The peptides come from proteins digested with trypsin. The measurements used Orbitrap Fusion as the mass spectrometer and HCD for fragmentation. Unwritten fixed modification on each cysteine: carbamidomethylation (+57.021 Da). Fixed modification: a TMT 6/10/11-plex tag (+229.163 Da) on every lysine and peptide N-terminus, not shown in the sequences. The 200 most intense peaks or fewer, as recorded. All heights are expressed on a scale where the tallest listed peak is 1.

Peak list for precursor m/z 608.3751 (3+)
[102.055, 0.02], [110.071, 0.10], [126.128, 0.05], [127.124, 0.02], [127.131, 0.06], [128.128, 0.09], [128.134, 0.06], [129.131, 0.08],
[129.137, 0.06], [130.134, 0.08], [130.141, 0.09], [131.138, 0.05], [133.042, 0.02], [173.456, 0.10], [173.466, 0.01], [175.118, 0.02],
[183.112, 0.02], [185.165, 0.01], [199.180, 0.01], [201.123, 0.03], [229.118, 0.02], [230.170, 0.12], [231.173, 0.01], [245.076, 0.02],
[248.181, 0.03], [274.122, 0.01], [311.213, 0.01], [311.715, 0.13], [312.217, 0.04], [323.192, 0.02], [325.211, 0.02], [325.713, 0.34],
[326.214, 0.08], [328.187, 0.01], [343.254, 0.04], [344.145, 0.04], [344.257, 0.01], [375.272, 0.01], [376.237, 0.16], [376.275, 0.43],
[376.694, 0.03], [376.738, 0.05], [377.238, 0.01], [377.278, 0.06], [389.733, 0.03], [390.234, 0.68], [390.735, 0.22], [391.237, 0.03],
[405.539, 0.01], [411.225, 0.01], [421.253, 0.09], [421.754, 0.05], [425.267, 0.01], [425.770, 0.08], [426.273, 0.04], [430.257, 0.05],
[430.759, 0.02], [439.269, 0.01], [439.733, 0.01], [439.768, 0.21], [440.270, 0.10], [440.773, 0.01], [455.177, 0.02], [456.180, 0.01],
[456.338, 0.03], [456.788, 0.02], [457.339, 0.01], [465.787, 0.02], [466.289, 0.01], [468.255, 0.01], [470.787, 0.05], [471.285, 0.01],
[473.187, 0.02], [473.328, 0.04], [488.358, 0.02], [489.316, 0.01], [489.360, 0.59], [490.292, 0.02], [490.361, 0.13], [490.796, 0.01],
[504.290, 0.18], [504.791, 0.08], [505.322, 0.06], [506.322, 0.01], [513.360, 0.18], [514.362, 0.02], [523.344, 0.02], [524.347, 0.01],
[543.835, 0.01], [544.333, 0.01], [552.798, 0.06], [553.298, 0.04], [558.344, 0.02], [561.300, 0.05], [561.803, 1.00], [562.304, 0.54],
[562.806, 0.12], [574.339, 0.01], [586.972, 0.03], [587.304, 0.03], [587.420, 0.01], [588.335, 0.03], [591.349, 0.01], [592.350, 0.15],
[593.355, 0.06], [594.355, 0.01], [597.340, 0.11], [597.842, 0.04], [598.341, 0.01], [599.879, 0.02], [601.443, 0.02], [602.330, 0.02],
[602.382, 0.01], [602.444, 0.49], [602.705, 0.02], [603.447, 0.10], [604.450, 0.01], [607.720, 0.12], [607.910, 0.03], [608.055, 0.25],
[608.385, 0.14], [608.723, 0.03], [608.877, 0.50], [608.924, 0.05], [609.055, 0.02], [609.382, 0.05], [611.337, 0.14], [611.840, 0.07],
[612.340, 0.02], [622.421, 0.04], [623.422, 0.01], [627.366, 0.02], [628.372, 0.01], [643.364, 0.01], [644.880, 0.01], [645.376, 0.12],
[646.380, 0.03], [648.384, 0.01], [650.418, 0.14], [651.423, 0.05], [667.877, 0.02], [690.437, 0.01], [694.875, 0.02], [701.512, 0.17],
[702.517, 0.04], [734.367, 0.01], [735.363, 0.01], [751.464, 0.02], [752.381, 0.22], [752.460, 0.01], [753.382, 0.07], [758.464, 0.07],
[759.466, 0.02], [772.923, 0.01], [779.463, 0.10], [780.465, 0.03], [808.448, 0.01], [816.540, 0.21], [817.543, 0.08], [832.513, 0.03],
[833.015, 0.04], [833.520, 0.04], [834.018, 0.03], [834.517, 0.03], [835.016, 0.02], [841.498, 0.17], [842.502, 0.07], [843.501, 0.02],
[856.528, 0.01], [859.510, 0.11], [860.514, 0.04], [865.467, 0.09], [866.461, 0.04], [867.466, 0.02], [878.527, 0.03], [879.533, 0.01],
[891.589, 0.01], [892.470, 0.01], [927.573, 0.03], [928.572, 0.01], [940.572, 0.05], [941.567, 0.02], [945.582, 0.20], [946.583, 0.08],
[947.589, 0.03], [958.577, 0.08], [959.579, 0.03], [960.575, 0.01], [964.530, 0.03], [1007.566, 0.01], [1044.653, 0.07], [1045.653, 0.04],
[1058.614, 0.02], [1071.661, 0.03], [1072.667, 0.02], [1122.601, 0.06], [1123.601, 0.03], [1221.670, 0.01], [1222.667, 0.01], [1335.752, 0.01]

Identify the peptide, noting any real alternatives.
LLGHEVEDVIIK [secure]

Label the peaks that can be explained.
* 102.055 = imm. E
* 110.071 = imm. H
* 126.128 = reporter ion
* 127.124 = reporter ion
* 127.131 = reporter ion
* 128.128 = reporter ion
* 128.134 = reporter ion
* 129.131 = reporter ion
* 129.137 = reporter ion
* 130.134 = reporter ion
* 130.141 = reporter ion
* 131.138 = reporter ion
* 201.123 = EV-CO internal
* 229.118 = EV internal
* 230.170 = whole tag
* 231.173 = whole tag 13C
* 245.076 = ED internal
* 325.713 = b4++
* 326.214 = b4++ 13C
* 328.187 = DVI internal
* 343.254 = b1
* 344.145 = VED internal
* 344.257 = b1 13C
* 376.275 = y1
* 390.234 = b5++
* 390.735 = b5++ 13C
* 391.237 = b5++ 13C2
* 439.768 = b6++
* 440.270 = b6++ 13C
* 440.773 = b6++ 13C2
* 456.338 = b2
* 457.339 = b2 13C
* 473.187 = EVED internal
* 489.360 = y2
* 490.361 = y2 13C
* 504.290 = b7++
* 504.791 = b7++ 13C
* 513.360 = b3
* 514.362 = b3 13C
* 552.798 = b8-H2O++
* 553.298 = b8-H2O++ 13C
* 561.803 = b8++
* 562.304 = b8++ 13C
* 562.806 = b8++ 13C2
* 602.330 = b9-H2O++
* 602.444 = y3
* 603.447 = y3 13C
* 604.450 = y3 13C2
* 611.337 = b9++
* 611.840 = b9++ 13C
* 612.340 = b9++ 13C2
* 622.421 = a4
* 623.422 = a4 13C
* 650.418 = b4
* 651.423 = b4 13C
* 667.877 = b10++
* 701.512 = y4
* 702.517 = y4 13C
* 751.464 = a5
* 752.460 = a5 13C
* 779.463 = b5
* 780.465 = b5 13C
* 816.540 = y5
* 817.543 = y5 13C
* 878.527 = b6
* 879.533 = b6 13C
* 927.573 = y6-H2O
* 928.572 = y6-H2O 13C
* 945.582 = y6
* 946.583 = y6 13C
* 947.589 = y6 13C2
* 1007.566 = b7
* 1044.653 = y7
* 1045.653 = y7 13C
* 1122.601 = b8
* 1123.601 = b8 13C
* 1221.670 = b9
* 1222.667 = b9 13C
Probably co-isolated: ITNSLTVLCSEK/3 at m/z 608.35, with y2 505.322, b3 558.344, y3 592.350, b4 645.376, y4 752.381, b5 758.464, b6 859.510, y5 865.467, b7 958.577, y6 964.530, b8 1071.661